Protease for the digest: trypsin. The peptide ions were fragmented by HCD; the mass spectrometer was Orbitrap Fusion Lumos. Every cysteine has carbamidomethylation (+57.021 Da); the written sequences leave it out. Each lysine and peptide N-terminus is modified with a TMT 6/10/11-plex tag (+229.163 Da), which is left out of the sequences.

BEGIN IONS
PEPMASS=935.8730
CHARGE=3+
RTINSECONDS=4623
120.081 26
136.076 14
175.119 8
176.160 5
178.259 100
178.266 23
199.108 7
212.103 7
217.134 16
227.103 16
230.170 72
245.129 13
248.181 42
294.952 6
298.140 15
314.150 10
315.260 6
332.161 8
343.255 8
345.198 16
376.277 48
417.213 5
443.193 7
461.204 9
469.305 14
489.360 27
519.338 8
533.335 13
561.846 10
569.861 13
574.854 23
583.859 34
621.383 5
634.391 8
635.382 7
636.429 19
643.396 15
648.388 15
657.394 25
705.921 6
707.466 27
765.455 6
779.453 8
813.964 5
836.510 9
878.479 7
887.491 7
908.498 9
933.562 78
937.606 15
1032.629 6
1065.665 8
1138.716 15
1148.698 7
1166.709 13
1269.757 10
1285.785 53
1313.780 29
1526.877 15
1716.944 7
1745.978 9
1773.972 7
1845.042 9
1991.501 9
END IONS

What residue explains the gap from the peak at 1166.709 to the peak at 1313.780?
Delta = 147.071; match: phenylalanine (F) (residue mass 147.068).

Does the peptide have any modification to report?
No, none.

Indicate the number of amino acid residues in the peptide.
20 residues long.

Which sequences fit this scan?
  IRPVIEQTFPFSEVPEAFLK | 0.99

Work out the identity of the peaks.
376.277 [y(1)+] | 489.360 [y(2)+] | 636.429 [y(3)+] | 707.466 [y(4)+] | 836.510 [y(5)+] | 933.562 [y(6)+] | 1032.629 [y(7)+] | 343.255 [b(1)+] | 937.606 [b(6)+] | 469.305 [b(6)++] | 1065.665 [b(7)+] | 533.335 [b(7)++] | 1166.709 [b(8)+] | 583.859 [b(8)++] | 1313.780 [b(9)+] | 657.394 [b(9)++] | 705.921 [b(10)++] | 779.453 [b(11)++] | 1773.972 [b(13)+] | 887.491 [b(13)++] | 1148.698 [b(8)-H2O+] | 574.854 [b(8)-H2O++] | 648.388 [b(9)-H2O++] | 813.964 [b(12)-H2O++] | 878.479 [b(13)-H2O++] | 315.260 [a(1)+] | 1138.716 [a(8)+] | 1285.785 [a(9)+] | 1745.978 [a(13)+] | 199.108 [int PE-CO] | 217.134 [int FP-CO] | 227.103 [int PE] | 245.129 [int FP] | 298.140 [int PEA] | 314.150 [int PFS-H2O] | 332.161 [int PFS] | 461.204 [int PFSE] | 120.081 [imm F] | 230.170 [cleaved tag]

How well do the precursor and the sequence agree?
theoretical_mz=935.8700; error=+3.2 ppm.

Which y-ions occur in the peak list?
y1, y2, y3, y4, y5, y6 and y7.